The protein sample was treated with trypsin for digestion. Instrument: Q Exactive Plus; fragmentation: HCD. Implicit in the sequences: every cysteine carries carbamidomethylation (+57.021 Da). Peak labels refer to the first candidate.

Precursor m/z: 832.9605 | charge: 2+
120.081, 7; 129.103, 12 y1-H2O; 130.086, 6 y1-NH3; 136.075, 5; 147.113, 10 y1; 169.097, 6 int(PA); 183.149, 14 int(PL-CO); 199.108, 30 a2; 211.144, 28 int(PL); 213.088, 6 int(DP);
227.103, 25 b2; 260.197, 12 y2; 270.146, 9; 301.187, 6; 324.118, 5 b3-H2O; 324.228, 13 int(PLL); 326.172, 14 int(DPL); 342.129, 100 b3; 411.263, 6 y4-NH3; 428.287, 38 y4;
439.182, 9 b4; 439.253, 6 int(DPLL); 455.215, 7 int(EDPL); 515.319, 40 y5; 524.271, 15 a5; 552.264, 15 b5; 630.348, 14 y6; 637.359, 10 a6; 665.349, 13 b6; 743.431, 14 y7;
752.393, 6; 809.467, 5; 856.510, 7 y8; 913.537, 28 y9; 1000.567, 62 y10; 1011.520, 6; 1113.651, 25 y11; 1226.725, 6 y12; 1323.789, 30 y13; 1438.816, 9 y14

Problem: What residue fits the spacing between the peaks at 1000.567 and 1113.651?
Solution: The interval measures 113.084 and matches leucine or isoleucine (L/I), residue mass 113.084.

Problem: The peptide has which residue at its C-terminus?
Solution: Lysine, symbol K.

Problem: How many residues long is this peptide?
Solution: A total of 16 residues.

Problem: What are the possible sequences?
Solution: PEDPLLSGLLDSPALK [very high, 99%]

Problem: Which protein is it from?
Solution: Fatty acid synthase (FASN, P49327), residues 1210 to 1225.

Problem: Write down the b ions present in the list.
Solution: b2, b3, b4, b5 and b6.

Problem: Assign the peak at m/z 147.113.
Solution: The peak at m/z 147.113 comes from y1, that is, the last residue (K), charge 1+.